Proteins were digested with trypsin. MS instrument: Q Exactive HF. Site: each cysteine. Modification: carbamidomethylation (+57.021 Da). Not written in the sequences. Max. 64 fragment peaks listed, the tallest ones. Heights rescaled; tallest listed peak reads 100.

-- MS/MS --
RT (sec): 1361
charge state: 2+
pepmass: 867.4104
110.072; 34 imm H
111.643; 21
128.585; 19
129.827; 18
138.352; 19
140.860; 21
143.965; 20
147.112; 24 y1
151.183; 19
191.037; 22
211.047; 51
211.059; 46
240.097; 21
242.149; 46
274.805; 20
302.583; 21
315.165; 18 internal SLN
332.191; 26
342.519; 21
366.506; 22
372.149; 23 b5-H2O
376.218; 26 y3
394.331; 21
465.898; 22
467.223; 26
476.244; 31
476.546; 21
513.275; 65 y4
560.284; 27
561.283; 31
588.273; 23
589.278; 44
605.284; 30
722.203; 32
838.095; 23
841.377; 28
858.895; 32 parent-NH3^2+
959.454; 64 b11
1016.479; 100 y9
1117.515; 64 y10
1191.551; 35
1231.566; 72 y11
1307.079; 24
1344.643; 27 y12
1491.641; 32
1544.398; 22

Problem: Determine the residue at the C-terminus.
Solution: K, lysine.

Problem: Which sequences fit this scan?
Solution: GSTGSLNTGPSFDHTQK (near certain, 99%)